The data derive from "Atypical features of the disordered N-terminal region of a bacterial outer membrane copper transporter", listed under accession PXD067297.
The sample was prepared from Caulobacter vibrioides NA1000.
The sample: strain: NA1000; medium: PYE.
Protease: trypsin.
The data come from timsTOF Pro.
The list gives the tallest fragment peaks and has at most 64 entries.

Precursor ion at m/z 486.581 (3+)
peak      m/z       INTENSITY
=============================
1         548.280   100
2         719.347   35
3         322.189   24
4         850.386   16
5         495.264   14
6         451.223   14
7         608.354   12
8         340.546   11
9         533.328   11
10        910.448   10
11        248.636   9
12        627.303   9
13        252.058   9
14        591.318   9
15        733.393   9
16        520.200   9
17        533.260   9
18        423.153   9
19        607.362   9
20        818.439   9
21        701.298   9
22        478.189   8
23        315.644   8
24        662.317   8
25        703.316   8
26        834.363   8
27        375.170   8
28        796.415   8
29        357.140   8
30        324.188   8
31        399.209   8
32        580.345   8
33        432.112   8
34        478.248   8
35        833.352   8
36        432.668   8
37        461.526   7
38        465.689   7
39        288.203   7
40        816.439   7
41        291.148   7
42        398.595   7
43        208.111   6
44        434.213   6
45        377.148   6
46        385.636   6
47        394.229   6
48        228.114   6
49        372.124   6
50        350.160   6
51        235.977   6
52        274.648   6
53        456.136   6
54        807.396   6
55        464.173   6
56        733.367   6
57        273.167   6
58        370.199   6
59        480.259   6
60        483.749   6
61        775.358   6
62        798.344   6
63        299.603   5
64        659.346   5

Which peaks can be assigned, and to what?
- y2 +FR, 322.189
- y3 +E, 451.223
- y4 +P, 548.280
- y4^2, 274.648
- y5 +N, 662.317
- y6 +G, 719.347
- y7 +M, 850.386
- b4, 495.264
- b5 +L, 608.354
- b6^2 +M, 370.199
- b7 +G, 796.415
- b8 +N, 910.448
- y7-17, 833.352
- b4-17, 478.248
- b5-17, 591.318
- internal-HQTL, 480.259
- y7-17 iso1, 834.363

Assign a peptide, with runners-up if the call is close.
1. KHQTLMGNPEFR | very strong

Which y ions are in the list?
y2, y3, y4, y5, y6 and y7.